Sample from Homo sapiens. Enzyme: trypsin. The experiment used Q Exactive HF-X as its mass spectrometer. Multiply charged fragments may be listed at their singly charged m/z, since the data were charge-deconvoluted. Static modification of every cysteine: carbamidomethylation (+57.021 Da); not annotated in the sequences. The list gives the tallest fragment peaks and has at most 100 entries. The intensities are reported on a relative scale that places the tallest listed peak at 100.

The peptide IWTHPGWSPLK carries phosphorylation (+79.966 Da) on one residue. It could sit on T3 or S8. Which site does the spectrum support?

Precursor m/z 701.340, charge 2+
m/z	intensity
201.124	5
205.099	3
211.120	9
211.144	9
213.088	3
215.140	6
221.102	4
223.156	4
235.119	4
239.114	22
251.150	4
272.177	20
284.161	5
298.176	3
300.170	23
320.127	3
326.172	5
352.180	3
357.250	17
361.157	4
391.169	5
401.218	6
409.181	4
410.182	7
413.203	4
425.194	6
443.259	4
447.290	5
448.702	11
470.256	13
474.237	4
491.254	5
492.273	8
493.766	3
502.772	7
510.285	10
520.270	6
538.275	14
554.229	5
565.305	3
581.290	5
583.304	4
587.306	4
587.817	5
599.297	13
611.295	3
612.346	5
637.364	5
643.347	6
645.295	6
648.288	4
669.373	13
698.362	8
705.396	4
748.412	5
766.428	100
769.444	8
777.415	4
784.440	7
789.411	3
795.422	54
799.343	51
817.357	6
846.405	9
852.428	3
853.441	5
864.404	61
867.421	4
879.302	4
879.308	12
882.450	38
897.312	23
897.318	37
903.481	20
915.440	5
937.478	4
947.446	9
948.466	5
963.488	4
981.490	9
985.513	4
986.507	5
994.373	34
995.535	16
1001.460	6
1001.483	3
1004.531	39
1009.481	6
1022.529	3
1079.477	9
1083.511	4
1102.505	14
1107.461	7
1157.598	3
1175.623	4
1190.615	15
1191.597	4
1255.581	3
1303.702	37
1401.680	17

Site assignment: S8 (IWTHPGWS[Phospho]PLK). Evidence: b4 at 538.275, y7 at 864.404 and y8 at 1001.460. Fits S8. Does not fit T3.

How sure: confident, 99%
Explained peaks:
766.43 y7-H3PO4
864.40 y7
1004.53 y9-H3PO4
300.17 b2
903.48 y8-H3PO4
272.18 a2
357.25 y3
1401.68 parent
1190.62 y10-H3PO4
538.28 b4
1102.51 y9
669.37 y6-H3PO4
510.29 a4
947.45 b8-H3PO4
502.77 y9-H3PO4²⁺
520.27 b4-H2O
425.19 int. WTH
1001.46 y8
401.22 b3
612.35 y5-H3PO4
1255.58 b10
1157.60 b10-H3PO4